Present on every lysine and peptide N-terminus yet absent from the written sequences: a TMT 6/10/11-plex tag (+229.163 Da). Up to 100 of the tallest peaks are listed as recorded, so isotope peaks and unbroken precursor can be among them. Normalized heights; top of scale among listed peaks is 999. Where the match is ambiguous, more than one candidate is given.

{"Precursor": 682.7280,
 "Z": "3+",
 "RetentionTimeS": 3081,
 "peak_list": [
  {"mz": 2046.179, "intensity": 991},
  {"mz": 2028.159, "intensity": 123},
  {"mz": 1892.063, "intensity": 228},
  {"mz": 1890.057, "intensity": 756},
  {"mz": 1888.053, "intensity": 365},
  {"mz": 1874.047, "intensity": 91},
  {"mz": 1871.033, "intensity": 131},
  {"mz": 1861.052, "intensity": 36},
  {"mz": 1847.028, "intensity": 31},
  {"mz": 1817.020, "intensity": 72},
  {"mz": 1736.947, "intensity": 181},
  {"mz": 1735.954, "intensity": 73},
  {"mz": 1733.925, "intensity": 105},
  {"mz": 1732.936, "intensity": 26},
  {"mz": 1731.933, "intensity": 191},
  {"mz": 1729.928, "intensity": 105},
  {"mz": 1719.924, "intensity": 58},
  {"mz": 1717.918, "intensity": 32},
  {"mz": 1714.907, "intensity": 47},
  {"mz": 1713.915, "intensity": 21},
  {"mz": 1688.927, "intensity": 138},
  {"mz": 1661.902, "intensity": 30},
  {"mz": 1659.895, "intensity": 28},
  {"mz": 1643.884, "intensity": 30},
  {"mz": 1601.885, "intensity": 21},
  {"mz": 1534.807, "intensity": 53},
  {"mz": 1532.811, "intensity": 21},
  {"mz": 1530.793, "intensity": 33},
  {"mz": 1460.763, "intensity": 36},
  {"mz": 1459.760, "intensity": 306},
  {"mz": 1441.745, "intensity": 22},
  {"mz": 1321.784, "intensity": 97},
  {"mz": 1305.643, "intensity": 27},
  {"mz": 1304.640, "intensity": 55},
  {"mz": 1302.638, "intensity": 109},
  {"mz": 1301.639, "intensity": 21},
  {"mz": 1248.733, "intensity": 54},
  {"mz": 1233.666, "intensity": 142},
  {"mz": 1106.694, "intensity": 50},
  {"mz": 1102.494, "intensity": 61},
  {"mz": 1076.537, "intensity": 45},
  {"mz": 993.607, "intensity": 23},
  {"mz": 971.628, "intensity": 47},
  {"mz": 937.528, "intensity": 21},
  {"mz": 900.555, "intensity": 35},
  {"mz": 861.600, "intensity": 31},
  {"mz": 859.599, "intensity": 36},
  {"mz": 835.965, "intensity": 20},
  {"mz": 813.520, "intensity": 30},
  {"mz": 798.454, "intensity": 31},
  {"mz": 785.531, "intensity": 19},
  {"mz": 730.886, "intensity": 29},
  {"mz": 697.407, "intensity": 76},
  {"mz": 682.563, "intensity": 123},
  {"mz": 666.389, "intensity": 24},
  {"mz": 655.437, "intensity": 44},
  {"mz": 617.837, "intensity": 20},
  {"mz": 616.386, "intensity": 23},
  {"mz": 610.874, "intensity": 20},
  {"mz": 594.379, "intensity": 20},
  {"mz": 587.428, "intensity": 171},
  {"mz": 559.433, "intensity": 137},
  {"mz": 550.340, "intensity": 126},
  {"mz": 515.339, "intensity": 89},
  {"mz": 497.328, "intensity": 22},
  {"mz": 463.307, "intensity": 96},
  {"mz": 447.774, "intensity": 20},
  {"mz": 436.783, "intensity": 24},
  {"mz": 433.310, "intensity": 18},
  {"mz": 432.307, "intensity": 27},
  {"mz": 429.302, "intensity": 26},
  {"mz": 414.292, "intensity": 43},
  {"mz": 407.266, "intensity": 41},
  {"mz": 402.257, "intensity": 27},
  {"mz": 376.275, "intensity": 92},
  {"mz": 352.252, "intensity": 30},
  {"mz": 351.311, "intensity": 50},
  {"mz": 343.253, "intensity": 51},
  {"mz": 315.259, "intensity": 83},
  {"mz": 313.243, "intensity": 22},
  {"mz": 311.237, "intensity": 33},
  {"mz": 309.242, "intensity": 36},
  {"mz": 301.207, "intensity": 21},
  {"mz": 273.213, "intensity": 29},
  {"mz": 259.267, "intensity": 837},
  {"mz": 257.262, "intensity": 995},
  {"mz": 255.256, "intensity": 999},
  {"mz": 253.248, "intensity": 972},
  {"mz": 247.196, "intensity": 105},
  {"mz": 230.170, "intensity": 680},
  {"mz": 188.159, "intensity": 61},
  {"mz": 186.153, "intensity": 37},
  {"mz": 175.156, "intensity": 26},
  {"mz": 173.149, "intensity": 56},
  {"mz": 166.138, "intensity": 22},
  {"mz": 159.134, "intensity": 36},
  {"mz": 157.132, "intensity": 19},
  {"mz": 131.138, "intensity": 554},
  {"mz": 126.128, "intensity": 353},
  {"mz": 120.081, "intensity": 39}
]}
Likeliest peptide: not identified

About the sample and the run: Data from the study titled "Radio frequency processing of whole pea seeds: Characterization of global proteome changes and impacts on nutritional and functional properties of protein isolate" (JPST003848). This sample is of Lathyrus oleraceus subsp. oleraceus origin. Sample details: material: seed protein isolate. Proteolytic enzyme: trypsin. Instrument for these spectra: Q Exactive.